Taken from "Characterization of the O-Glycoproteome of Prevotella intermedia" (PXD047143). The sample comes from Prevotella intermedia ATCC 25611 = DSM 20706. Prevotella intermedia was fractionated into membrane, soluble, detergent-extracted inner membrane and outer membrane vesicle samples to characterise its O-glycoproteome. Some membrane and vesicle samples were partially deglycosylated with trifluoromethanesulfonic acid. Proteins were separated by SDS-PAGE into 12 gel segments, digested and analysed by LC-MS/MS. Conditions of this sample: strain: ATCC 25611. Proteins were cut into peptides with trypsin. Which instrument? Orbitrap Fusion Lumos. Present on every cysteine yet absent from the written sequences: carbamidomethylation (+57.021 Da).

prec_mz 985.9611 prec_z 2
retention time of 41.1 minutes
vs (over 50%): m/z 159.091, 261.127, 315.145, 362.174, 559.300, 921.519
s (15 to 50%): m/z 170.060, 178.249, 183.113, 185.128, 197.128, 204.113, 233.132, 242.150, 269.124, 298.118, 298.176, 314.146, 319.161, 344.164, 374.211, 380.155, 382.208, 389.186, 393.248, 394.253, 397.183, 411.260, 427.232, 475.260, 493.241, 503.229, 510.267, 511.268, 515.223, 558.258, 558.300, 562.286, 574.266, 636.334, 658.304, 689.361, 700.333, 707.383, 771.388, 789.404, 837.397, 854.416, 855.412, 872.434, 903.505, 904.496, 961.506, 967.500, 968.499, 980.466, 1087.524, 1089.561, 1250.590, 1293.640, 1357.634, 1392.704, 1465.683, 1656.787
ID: WQAEVEALNTEAATM(ox)YK (fairly high)
Theoretical neutral mass: 1969.9091 Da
Precursor error: -0.8 ppm
Matched intensity: 20%
Bonds covered: 5 of 16
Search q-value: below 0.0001
Residues whose order the peaks leave open: W1-Q2, A3-E4, E6-E11, T14-K17
Peak identities:
mz,ion
558.258,y4
700.333,y6
1357.634,y12
1656.787,y15
315.145,b2
515.223,b4
636.334,y6-CH4SO
980.466,y9-CH4SO
1293.640,y12-CH4SO
1392.704,y13-CH4SO
298.118,b2-NH3
159.091,imm(W)